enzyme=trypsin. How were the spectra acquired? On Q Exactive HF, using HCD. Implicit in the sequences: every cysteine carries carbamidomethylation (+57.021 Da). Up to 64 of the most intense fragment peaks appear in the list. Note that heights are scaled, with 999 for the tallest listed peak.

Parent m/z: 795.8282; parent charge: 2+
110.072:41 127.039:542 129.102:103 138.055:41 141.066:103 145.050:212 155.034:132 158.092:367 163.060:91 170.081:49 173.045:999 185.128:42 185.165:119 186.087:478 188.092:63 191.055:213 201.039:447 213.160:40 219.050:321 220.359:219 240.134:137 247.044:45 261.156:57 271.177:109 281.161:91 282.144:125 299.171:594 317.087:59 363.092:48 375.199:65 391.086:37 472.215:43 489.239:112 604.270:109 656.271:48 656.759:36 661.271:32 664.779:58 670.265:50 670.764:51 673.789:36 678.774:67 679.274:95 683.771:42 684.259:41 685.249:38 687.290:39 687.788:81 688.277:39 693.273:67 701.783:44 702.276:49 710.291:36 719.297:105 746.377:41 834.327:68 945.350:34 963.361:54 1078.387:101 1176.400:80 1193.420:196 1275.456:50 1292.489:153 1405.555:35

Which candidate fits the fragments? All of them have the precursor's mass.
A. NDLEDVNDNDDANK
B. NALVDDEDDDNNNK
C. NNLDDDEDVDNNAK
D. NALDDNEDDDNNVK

The answer is NALVDDEDDDNNNK, option B. Matched b and y ions per candidate: 1 for A, 13 for B, 0 for C and 4 for D.

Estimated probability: 0.99
Labelled peaks: 129.10 (y1-H2O), 158.09 (a2), 186.09 (b2), 261.16 (y2), 271.18 (a3), 281.16 (b3-H2O), 282.14 (b3-NH3), 299.17 (b3), 375.20 (y3), 472.22 (y4-NH3), 489.24 (y4), 604.27 (y5), 702.28 (y6-NH3), 719.30 (y6), 834.33 (y7), 945.35 (y8-H2O), 963.36 (y8), 1078.39 (y9), 1176.40 (y10-NH3), 1193.42 (y10), 1275.46 (y11-NH3), 1292.49 (y11), 1405.56 (y12)